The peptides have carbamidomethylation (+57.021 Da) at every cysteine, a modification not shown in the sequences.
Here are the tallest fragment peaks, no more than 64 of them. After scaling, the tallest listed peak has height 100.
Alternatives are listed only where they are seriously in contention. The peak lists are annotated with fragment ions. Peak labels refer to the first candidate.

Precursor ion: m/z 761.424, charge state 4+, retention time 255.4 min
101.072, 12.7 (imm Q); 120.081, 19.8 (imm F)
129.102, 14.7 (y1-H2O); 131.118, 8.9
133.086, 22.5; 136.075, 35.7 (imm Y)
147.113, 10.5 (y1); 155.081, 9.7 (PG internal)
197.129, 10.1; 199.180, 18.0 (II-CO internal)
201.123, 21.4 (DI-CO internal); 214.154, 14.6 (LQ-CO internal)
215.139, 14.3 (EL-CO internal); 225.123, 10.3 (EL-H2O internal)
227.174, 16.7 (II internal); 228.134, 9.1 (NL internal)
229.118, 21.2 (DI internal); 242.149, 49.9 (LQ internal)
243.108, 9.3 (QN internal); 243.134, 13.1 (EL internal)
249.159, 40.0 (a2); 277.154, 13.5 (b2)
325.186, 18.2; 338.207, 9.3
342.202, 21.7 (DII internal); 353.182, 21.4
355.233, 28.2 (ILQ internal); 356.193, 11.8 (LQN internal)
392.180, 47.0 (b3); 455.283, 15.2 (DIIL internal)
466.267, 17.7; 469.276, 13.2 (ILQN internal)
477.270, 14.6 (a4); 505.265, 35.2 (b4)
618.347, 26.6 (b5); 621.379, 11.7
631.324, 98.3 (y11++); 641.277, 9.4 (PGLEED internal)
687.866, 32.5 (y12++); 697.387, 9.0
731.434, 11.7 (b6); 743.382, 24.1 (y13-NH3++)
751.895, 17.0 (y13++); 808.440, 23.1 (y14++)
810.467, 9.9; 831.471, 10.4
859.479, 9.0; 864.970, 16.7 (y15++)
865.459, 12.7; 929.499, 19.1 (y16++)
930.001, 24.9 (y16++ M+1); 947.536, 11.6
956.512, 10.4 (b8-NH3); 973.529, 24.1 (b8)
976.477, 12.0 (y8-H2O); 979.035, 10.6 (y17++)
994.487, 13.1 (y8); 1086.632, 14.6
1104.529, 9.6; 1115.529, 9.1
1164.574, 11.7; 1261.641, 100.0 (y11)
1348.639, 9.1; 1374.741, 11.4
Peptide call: LYDIILQNLVELLQLPGLEEDKAFQK
Confidence: high
Bonds covered: 15 of 25
Measured neutral mass: 3041.667 Da
Order taken from the database: L1-Y2, Q7-N8, P16-L18, E19-Q25

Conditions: The origin of the sample is Homo sapiens. The sample: material: cell line; strain: OVCA433. Digestion protease: trypsin. Spectra were acquired by HCD fragmentation.